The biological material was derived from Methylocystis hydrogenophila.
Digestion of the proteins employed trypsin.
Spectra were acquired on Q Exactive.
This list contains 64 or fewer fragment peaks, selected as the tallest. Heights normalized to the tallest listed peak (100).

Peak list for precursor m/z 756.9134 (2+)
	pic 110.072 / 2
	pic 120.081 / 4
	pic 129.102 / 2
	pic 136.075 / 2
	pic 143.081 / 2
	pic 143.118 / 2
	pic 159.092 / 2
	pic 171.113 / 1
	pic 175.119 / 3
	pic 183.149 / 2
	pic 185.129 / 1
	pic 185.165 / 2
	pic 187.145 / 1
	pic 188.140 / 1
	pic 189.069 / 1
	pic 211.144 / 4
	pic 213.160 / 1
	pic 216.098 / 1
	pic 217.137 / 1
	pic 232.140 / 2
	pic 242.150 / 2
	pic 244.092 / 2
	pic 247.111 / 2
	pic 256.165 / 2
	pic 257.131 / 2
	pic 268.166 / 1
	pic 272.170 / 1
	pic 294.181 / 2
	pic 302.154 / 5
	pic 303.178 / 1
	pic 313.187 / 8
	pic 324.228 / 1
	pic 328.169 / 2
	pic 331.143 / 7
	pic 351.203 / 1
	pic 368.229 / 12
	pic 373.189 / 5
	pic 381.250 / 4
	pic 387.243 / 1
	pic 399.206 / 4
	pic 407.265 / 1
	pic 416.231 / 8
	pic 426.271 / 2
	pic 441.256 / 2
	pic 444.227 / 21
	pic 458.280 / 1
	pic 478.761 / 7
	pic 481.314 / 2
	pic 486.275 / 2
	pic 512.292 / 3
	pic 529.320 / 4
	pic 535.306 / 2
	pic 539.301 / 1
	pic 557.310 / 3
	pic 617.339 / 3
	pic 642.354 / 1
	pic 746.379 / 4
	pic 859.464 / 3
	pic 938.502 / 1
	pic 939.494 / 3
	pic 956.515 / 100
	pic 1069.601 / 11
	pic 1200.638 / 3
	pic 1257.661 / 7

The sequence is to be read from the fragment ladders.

Precursor m/z = 756.9134, charge = 2+, neutral mass = 1511.812 Da.

y fragments, read from the C-terminus, starting with one water and one proton (19.018):
y1 175.119: +156.101 = R
y2 232.140: +57.021 = G
y3 303.178: +71.038 = A
y? 617.339: +314.161 = a gap (could be K + W, in either order)
y? 746.379: +129.040 = E
y? 859.464: +113.085 = L/I
y? 956.515: +97.051 = P
y? 1069.601: +113.086 = L/I
y? 1200.638: +131.037 = M
y? 1257.661: +57.023 = G
MH+ - last y ion: 255.16 = a gap (could be R + V, in either order)

The b ions, taken from the N-terminus, build up from a proton (1.007):
b2 143.081: +142.074 = maybe A + A
b3 256.165: +113.084 = L/I
b4 313.187: +57.022 = G
b5 444.227: +131.040 = M
b6 557.310: +113.083 = L/I

Putting the steps together: {142.074}LGMLPLE{314.161}AGR. This is not a full sequence. I and L are not distinguished.

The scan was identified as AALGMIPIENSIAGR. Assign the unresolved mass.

- AA: calculated 142.074, observed 142.074
- NSI: calculated 314.159, observed 314.161
Total: 1511.813 Da calculated, 1511.812 Da from the precursor.

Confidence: high, 99%
Fragment annotation: 175.119 (y1 +R), 232.140 (y2 +G), 303.178 (y3 +A), 617.339 (y6 +NSI), 746.379 (y7 +E), 859.464 (y8 +I), 956.515 (y9 +P), 478.761 (y9^2+), 1069.601 (y10 +I), 535.306 (y10^2+), 1200.638 (y11 +M), 1257.661 (y12 +G), 143.081 (b2 +AA), 256.165 (b3 +L), 313.187 (b4 +G), 444.227 (b5 +M), 557.310 (b6 +I), 938.502 (y9-H2O), 939.494 (y9-NH3), 539.301 (b6-H2O), 416.231 (a5), 529.320 (a6), 143.118 (internal LG-CO), 171.113 (internal LG), 183.149 (internal IP-CO), 185.129 (internal AL), 189.069 (internal GM), 211.144 (internal IP), 216.098 (internal EN-CO), 242.150 (internal ALG), 244.092 (internal EN), 302.154 (internal LGM), 324.228 (internal IPI), 373.189 (internal ALGM), 399.206 (internal GMIP)